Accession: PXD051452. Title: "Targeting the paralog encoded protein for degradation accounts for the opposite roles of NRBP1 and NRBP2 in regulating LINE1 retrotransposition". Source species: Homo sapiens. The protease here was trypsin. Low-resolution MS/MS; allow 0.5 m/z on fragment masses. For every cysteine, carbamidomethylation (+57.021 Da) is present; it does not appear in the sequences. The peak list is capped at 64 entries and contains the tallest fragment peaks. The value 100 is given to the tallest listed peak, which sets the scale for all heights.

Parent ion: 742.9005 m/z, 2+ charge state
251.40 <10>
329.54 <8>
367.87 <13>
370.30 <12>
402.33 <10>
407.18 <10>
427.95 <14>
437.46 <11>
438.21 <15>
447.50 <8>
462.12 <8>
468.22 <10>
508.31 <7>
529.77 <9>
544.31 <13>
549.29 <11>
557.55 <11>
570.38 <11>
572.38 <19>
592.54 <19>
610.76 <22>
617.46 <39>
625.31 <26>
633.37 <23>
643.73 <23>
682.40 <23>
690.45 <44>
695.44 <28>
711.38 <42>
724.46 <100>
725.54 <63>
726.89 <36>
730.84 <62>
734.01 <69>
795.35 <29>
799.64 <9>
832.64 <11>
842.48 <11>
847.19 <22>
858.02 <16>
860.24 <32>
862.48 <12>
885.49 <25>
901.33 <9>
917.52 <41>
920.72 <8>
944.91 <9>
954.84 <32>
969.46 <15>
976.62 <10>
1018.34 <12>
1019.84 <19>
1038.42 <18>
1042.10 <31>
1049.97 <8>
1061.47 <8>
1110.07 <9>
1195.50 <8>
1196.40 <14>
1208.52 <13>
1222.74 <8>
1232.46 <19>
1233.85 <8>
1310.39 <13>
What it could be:
1) [+26.0157]-LLDVTGGLGTDELR (probable, 85%)
2) something else (outside chance, 15%)
Mods: an acetaldehyde adduct on the N-terminus | Calculated monoisotopic mass: 1483.7882 Da | Mass error: -1.2 ppm | Bond coverage: 7 of 13 | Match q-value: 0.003 | Neutral mass: 1483.786 Da | Order not fixed by the main ion series: L1-L2, D3-V4, T10-R14
Explained peaks:
mz,ion
734.01,prec-H2O 2+
690.45,y6
917.52,y9
860.24,y8
795.35,b8
625.31,b6
682.40,b7
633.37,y5
1232.46,y12
1018.34,y10
842.48,y8-H2O
402.33,y7 2+